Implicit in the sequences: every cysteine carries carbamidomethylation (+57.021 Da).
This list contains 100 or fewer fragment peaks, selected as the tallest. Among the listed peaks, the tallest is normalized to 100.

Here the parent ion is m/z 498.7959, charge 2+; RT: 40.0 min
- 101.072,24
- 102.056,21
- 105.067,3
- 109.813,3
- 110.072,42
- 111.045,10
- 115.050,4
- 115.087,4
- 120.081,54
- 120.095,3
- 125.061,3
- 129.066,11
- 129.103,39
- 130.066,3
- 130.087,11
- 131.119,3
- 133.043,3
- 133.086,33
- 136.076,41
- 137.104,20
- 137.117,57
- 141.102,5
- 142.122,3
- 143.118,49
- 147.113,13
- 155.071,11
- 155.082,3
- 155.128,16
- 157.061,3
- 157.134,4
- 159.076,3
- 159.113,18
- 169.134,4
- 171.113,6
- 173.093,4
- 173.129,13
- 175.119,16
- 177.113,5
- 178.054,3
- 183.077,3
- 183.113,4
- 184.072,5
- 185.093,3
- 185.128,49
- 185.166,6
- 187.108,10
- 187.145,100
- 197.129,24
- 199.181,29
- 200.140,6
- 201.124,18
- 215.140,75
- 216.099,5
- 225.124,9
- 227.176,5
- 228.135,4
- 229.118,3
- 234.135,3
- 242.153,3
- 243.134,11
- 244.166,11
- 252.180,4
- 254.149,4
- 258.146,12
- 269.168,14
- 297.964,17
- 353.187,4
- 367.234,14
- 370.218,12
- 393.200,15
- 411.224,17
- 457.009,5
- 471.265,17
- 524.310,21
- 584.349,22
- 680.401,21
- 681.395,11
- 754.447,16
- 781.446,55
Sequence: EIGILTTNK[Label:13C(6)15N(2)]
Confidence in the match: probable
Calculated mass: 995.5743 Da; Mass error: +3.0 ppm; Matched intensity: 24%; Bond coverage: 6 of 8; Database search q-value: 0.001
Annotated peaks: 155.128 -> y1, 269.168 -> y2, 370.218 -> y3, 471.265 -> y4, 584.349 -> y5, 754.447 -> y7, 243.134 -> b2, 137.117 -> y1-H2O, 353.187 -> y3-NH3, 680.401 -> y6-NH3, 225.124 -> b2-H2O, 102.056 -> a1, 215.140 -> a2

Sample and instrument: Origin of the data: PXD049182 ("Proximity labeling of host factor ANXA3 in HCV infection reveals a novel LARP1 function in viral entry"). Conditions of this sample: organism: Homo sapiens; hepatitis C virus; strain: Huh7.5; material: cell lysate streptavidin pull-down; extract: biotinylated proteins, streptavidin enrichment, in-gel trypsin digest. Cleaved with trypsin. Instrument: Q Exactive (fragmentation by HCD).